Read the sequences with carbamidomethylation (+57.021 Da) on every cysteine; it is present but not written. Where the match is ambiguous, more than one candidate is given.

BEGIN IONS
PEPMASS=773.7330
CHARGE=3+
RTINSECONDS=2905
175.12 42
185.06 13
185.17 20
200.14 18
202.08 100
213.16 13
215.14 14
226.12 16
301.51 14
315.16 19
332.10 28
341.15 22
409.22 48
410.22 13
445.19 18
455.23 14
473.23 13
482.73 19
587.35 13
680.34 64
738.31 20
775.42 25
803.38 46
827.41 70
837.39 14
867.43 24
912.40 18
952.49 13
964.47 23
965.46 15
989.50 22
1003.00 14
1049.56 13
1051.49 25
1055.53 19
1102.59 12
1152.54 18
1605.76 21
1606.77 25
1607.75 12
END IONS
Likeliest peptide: SNLTGIKPQDLTSHFGVDAYR [99%]
Modified residues: none; Molecular formula: C102H159N29O33; Matched intensity: 68%; From protein: Methionine--tRNA ligase (metG, A0ABY6I8N3); Position in protein: 314-334; Precursor neutral mass: 2318.177 Da; Stretches of unproven order: S1-N2, P8-L11, G16-D18, A19-Y20
Assigned peaks: y1 = 175.12 | y3 = 409.22 | y6 = 680.34 | y7 = 827.41 | y8 = 964.47 | y8^2 = 482.73 | y9 = 1051.49 | y10 = 1152.54 | y14 = 1605.76 | y14^2 = 803.38 | y15^2 = 867.43 | y17^2 = 952.49 | y18^2 = 1003.00 | b2 = 202.08 | b3 = 315.16 | b5 = 473.23 | b2-17 = 185.06 | b5-18 = 455.23 | internal LT = 215.14 | internal PQ = 226.12 | internal PQD = 341.15 | y14 M+1 = 1606.77

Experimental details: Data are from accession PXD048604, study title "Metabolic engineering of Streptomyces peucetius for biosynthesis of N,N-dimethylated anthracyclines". The sample comes from Streptomyces peucetius subsp. caesius. Proteolytic enzyme: trypsin. The instrument was Q Exactive HF, and the fragmentation method was HCD.